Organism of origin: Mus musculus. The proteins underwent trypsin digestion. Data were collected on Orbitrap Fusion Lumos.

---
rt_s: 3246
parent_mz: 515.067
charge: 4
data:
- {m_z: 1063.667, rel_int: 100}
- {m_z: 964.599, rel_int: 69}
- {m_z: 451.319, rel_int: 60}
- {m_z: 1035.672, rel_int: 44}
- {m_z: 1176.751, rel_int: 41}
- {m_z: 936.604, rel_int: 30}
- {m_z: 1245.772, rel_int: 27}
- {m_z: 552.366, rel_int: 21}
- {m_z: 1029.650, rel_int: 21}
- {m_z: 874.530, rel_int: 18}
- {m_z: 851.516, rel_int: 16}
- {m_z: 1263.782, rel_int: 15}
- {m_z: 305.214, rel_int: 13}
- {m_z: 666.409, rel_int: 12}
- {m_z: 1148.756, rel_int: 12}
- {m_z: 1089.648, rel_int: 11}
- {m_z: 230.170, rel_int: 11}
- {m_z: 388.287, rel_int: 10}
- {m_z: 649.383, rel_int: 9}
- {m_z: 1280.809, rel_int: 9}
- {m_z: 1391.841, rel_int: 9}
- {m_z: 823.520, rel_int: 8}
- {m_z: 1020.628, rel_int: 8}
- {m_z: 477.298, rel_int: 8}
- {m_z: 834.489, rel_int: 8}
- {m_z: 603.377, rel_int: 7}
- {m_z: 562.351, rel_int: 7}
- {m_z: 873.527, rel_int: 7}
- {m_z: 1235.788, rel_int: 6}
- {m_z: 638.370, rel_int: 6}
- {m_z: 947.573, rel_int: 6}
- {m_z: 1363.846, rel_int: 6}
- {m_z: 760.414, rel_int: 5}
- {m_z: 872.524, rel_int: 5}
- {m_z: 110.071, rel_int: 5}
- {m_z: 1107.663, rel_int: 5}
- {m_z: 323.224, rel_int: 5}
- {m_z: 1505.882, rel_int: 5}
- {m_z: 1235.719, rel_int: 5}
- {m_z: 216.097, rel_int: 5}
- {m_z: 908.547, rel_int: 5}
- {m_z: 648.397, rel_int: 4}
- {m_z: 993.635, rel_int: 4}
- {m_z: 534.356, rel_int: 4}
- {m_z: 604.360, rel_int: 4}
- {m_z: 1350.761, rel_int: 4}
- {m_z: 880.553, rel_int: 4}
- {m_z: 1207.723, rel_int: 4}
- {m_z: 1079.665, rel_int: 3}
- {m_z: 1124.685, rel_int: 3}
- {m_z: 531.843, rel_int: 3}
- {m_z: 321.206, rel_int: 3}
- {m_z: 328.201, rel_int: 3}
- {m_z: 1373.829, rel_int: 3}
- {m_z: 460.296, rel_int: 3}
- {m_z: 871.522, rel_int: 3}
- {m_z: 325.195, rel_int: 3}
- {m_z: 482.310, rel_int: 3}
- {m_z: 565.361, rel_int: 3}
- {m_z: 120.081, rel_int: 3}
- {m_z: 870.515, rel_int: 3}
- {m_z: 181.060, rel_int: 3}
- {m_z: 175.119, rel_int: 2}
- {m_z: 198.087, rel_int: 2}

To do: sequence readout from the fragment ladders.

The neutral mass calculated from the precursor m/z 515.067 and charge 4+ is 2056.239 Da.

y ions, from the C-terminus, starting at water plus a proton (19.018):
y1 451.319: +432.301 = K(+304.21)
y2 552.366: +101.047 = T
y3 666.409: +114.043 = N
From: last y ion; to: whole peptide (MH+); difference: 1390.84 = a stretch of undetermined residues

Reading from the N-terminal end, the b series starts at a proton (1.007):
b? 851.516: +850.509 = a stretch of undetermined residues
b? 964.599: +113.083 = L/I
b? 1063.667: +99.068 = V
b? 1176.751: +113.084 = L/I
b? 1263.782: +87.031 = S
b? 1391.841: +128.059 = Q
b? 1505.882: +114.041 = N
MH+ - H2O - last b ion: 533.35 = possibly K(+304.21) + T

From these steps alone: (850.509 Da)LVLSQNTK[TMTpro]. Read L as L or I.

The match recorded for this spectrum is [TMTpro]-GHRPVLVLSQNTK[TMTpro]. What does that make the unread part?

[TMTpro]-GHRPV weighs 850.510, for the gap of 850.509.
The peptide's calculated mass is 2056.240 Da.

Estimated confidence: 0.99
Fragment assignments: 110.071 (immonium H) | 198.087 (int SQ-H2O) | 216.097 (int SQ) | 305.214 (cleaved tag) | 325.195 (y3-NH3++) | 328.201 (b3++) | 451.319 (y1) | 534.356 (y2-H2O) | 552.366 (y2) | 638.370 (b3-NH3) | 648.397 (y3-H2O) | 649.383 (y3-NH3) | 666.409 (y3) | 823.520 (a5) | 834.489 (b5-NH3) | 851.516 (b5) | 936.604 (a6) | 947.573 (b6-NH3) | 964.599 (b6) | 1035.672 (a7) | 1063.667 (b7) | 1148.756 (a8) | 1176.751 (b8) | 1235.788 (a9) | 1245.772 (b9-H2O) | 1263.782 (b9) | 1363.846 (a10) | 1373.829 (b10-H2O) | 1391.841 (b10) | 1505.882 (b11)